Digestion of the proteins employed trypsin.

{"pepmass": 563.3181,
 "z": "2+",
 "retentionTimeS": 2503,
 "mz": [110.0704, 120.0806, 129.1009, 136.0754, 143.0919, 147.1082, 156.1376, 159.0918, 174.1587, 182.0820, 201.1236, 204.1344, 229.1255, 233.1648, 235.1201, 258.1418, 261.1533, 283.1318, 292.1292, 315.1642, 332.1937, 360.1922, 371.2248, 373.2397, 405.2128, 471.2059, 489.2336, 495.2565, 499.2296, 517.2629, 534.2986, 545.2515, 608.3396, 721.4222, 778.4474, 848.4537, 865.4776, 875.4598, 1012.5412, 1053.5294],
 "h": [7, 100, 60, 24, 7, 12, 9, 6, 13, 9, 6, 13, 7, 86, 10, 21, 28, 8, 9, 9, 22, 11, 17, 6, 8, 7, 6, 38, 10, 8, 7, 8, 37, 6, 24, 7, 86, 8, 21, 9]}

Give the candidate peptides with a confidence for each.
LFSGILYQGK
Chance of being right: 99%
Close rivals: none

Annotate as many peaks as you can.
| m/z | ion |
|---|---|
| 120.0806 | imm F |
| 129.1009 | y1-H2O |
| 136.0754 | imm Y |
| 204.1344 | y2 |
| 233.1648 | a2 |
| 292.1292 | int YQ |
| 315.1642 | y3-NH3 |
| 332.1937 | y3 |
| 405.2128 | b4 |
| 495.2565 | y4 |
| 608.3396 | y5 |
| 721.4222 | y6 |
| 778.4474 | y7 |
| 848.4537 | y8-NH3 |
| 865.4776 | y8 |
| 1012.5412 | y9 |